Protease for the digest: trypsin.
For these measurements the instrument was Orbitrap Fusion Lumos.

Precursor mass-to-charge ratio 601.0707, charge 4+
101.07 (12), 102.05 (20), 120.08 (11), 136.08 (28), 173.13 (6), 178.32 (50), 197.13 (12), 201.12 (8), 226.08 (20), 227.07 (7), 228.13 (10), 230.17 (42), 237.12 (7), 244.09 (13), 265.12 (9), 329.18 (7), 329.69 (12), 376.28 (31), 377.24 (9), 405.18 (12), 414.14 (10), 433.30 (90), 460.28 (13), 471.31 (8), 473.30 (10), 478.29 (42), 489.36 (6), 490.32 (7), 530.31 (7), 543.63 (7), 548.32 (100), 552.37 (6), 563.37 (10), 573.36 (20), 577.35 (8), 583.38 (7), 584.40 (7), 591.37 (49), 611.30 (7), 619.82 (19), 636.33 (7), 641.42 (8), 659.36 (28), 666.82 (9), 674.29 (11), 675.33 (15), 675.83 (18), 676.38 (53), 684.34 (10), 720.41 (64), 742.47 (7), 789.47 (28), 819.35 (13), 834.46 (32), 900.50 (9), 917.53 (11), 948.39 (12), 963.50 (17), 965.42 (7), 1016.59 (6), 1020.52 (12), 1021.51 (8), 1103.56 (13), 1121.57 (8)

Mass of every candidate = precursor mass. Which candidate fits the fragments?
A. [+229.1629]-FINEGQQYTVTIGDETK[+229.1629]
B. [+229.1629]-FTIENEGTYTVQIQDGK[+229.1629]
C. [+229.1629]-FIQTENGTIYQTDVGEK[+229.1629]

Final answer: B, [+229.1629]-FTIENEGTYTVQIQDGK[+229.1629]. How many b and y ions does each candidate match? 3 for A, 15 for B and 3 for C.

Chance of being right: 0.99
Ion assignments: 548.32 [y3], 433.30 [y2], 720.41 [b4], 676.38 [y4], 591.37 [b3], 478.29 [b2], 230.17 [whole tag], 834.46 [b5], 376.28 [y1], 789.47 [y5], 659.36 [y4-NH3], 136.08 [Imm-Y], 573.36 [b3-H2O], 226.08 [internal EN-H2O], 102.05 [Imm-E], 963.50 [b6], 460.28 [b2-H2O], 244.09 [internal EN], 1103.56 [b8-H2O], 329.69 [y4-H2O++], 1020.52 [b7], 101.07 [Imm-Q], 917.53 [y6], 120.08 [Imm-F], 228.13 [internal VQ], 563.37 [a3], 900.50 [y6-NH3], 265.12 [internal TY], 377.24 [b1], 1121.57 [b8], 201.12 [internal TV], 237.12 [internal TY-CO], 530.31 [y3-H2O], 329.18 [internal TVQ], 1016.59 [y7], 173.13 [internal TV-CO]